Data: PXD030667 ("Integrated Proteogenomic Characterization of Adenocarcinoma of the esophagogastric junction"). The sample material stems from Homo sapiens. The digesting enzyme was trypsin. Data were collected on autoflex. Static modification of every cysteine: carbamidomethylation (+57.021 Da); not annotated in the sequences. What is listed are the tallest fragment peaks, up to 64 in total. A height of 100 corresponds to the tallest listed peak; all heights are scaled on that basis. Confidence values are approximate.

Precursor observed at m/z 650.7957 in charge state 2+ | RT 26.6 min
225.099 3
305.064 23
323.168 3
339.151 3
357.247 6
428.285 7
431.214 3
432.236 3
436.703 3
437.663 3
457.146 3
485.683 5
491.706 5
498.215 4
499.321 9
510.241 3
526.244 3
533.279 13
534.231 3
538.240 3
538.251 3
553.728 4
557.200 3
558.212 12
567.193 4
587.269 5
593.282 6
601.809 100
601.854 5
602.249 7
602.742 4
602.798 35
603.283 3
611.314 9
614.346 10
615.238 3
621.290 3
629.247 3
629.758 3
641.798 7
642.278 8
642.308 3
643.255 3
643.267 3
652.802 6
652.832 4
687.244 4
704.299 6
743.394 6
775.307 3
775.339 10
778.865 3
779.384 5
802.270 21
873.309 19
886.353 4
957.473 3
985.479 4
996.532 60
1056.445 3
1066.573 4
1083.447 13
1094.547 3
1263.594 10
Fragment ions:
m/z 428.285: y4
m/z 499.321: y5 +A
m/z 614.346: y6 +D
m/z 743.394: y7 +E
m/z 996.532: y10 +PGV
m/z 305.064: b2 +HS[Phospho]
m/z 558.212: b5 +PGV
m/z 687.244: b6 +E
m/z 802.270: b7 +D
m/z 873.309: b8 +A
m/z 485.683: b9++ +P
m/z 1083.447: b10 +I
m/z 533.279: y11-H3PO4++
m/z 704.299: b7-H3PO4
m/z 775.339: b8-H3PO4
m/z 436.703: b9-H3PO4++
m/z 985.479: b10-H3PO4
m/z 601.809: precursor-H3PO4++
m/z 641.798: precursor-H2O++
m/z 642.278: precursor-NH3++
m/z 498.215: int. PGVED
Proposed peptides:
* HS[Phospho]PGVEDAPIAK	99%
Chemical formula: C53H86N15O21P; Precursor mass error: -7.1 ppm; Share of listed intensity explained: 63%; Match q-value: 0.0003; Protein match: LIM domain and actin-binding protein 1 (LIMA1, Q9UHB6); Location: 489-500; Peptide ends: one end was not made by the enzyme; Order not fixed by the main ion series: H1-S2, P3-V5, A11-K12